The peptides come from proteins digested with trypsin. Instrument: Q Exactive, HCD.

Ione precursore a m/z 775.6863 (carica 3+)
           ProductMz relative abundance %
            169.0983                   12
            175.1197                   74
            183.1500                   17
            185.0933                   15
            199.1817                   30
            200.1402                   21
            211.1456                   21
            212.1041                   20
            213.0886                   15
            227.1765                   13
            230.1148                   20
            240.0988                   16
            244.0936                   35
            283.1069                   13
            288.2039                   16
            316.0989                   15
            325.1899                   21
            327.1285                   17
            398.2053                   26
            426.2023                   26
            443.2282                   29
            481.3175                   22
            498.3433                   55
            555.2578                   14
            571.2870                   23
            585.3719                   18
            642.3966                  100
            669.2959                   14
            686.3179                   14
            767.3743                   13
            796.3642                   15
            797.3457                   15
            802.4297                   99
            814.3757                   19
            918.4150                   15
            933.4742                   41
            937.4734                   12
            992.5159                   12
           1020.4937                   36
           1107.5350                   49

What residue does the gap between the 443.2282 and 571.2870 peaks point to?
The gap amounts to 128.0588; the matching residue is glutamine (Q) at residue mass 128.0586.

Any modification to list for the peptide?
Yes. Mods: carbamidomethylation on C15.

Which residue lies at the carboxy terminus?
R = arginine.

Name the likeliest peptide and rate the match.
1. QTNVQDQMDSASSMC[+57.0215]GSPLIR (prob. 99%)

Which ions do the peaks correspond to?
y1 = 175.1197, int PL-CO = 183.1500, int SP = 185.0933, int LI-CO = 199.1817, int PL = 211.1456, b2-H2O = 212.1041, b2-NH3 = 213.0886, int LI = 227.1765, b2 = 230.1148, int QD = 244.0936, y2 = 288.2039, b3-NH3 = 327.1285, b4-NH3 = 426.2023, b4 = 443.2282, y4-NH3 = 481.3175, y4 = 498.3433, b5 = 571.2870, y5 = 585.3719, y6 = 642.3966, b6 = 686.3179, b7-H2O = 796.3642, b7-NH3 = 797.3457, y7 = 802.4297, b7 = 814.3757, y8 = 933.4742, y9 = 1020.4937, y10 = 1107.5350

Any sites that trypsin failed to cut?
None were missed.

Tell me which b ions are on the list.
b2, b4, b5, b6 and b7.

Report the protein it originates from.
Sorting nexin-16 (Snx16, Q8C080), residues 54 to 74.